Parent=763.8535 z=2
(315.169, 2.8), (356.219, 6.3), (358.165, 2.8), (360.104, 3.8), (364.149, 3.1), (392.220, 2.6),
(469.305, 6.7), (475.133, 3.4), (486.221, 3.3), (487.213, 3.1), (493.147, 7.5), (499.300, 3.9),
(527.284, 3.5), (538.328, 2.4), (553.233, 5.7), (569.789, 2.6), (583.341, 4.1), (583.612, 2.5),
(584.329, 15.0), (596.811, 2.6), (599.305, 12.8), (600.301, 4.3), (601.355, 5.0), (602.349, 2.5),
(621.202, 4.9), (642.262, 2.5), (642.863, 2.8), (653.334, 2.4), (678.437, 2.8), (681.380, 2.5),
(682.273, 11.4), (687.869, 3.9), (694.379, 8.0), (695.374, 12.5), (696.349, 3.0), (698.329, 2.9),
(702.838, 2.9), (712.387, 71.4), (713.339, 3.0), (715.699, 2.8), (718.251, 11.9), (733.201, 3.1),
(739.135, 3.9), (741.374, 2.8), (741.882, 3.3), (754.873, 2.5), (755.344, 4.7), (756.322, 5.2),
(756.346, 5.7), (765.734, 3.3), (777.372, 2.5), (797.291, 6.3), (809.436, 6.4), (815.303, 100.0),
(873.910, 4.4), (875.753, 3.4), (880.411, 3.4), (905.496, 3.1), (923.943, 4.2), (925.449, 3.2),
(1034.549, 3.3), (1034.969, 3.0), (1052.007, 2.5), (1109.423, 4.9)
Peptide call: LLELDQPPQDDED
Confidence: fairly confident
Modified residues: none
Elemental formula: C64H99N15O28
Matched intensity: 64%
Cleavages seen: 7 of 12
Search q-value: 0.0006
Taxon: Bos taurus
Measured neutral mass: 1525.692 Da
Order not fixed by the main ion series: L1-E3, D10-D13
Fragment matches: b3 = 356.219, y3-18 = 360.104, b4 = 469.305, y4-18 = 475.133, internal ELDQ = 486.221, y4 = 493.147, b5 = 584.329, y5 = 621.202, internal PPQDDE = 682.273, b6-18 = 694.379, b6-17 = 695.374, b6 = 712.387, y6 = 718.251, prec-17^2 = 755.344, y7-18 = 797.291, b7 = 809.436, y7 = 815.303, b9 = 1034.549

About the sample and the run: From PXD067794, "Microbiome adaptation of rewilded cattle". The sample material stems from Bos taurus. Sample conditions: material: feces; setting: rewilded free-ranging herd, forest and coastal foraging; extract: microbial cell protein, in-gel tryptic digest. Digestion enzyme: trypsin. Instrument for these spectra: timsTOF Pro.